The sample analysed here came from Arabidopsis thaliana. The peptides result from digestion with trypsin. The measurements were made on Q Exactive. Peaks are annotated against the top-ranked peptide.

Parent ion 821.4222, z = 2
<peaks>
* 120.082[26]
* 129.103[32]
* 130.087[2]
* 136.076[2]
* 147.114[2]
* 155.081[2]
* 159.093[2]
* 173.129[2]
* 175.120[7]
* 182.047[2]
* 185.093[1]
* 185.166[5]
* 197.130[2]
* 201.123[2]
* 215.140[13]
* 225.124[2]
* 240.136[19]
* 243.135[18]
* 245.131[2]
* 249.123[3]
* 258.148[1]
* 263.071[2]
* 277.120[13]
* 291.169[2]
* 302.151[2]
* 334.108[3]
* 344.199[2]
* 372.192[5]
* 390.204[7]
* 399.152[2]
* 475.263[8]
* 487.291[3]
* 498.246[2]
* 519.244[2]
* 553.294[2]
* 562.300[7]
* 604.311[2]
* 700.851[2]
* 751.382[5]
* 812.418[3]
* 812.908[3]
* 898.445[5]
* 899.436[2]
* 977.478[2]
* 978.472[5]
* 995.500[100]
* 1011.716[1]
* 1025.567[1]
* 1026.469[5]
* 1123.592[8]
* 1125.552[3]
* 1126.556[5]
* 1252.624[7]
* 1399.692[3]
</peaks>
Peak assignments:
120.082	F immonium
175.120	y1
215.140	a2
225.124	b2-H2O
240.136	int(EK-H2O)
243.135	b2
245.131	int(PF)
249.123	int(FE-CO)
258.148	int(EK)
277.120	int(FE)
372.192	b3-H2O
390.204	b3
475.263	y4
498.246	y8++
519.244	b4
553.294	y9-H2O++
562.300	y9++
604.311	y5
751.382	y6
812.418	prec-H2O++
812.908	prec-NH3++
898.445	y7
977.478	y8-H2O
978.472	y8-NH3
995.500	y8
1123.592	y9
1252.624	y10
1399.692	y11
Candidate sequences: {"ELFEKPFFESVNR": "99%"}
Molecular formula: C77H112N18O22; Monoisotopic mass: 1640.8199 Da; Bonds covered: 9 of 12; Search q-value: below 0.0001; Precursor neutral mass: 1640.830 Da